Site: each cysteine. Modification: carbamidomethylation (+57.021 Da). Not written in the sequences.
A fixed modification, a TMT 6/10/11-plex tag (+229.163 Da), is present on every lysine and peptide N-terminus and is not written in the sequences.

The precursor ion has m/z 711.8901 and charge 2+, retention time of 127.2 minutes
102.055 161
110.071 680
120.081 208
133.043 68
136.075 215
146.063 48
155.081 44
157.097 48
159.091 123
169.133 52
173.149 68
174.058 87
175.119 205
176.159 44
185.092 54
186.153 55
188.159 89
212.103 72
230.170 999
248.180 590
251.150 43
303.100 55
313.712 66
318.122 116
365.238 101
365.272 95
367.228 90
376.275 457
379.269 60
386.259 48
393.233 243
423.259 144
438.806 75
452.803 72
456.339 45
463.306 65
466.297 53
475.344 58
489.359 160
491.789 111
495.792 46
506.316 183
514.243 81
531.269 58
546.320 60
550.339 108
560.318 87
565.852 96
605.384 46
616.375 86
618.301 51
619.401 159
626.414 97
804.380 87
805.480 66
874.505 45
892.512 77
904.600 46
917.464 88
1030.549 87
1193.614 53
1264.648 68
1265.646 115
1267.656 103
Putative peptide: YIIWSPVCR, secure
Calculated mass: 1421.7692 Da; Cleavages seen: 6 of 8; Protein: Glutathione peroxidase 1 (Gpx1, P11352); Protein positions: 147-155; Order taken from the database: P6-C8
Fragment assignments:
immonium C(cam): 133.04
immonium Y: 136.08
immonium W: 159.09
y1: 175.12
cleaved tag: 230.17
y2-NH3: 318.12
a1: 365.24
b1: 393.23
b2: 506.32
y4-NH3: 514.24
y4: 531.27
y5: 618.30
b3: 619.40
y6: 804.38
b4: 805.48
b5-H2O: 874.51
b5: 892.51
y7: 917.46
y8: 1030.55

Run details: Biological source: Mus musculus. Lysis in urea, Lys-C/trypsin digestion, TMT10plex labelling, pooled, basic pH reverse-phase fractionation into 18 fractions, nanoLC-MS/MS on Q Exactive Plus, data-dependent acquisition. The sample: material: primary lung fibroblasts; tmt channels: control, hypoosmotic, hyperosmotic, low temperature, high temperature (duplicates) mixed in one run. Protein digestion was performed with trypsin. Acquired with HCD fragmentation.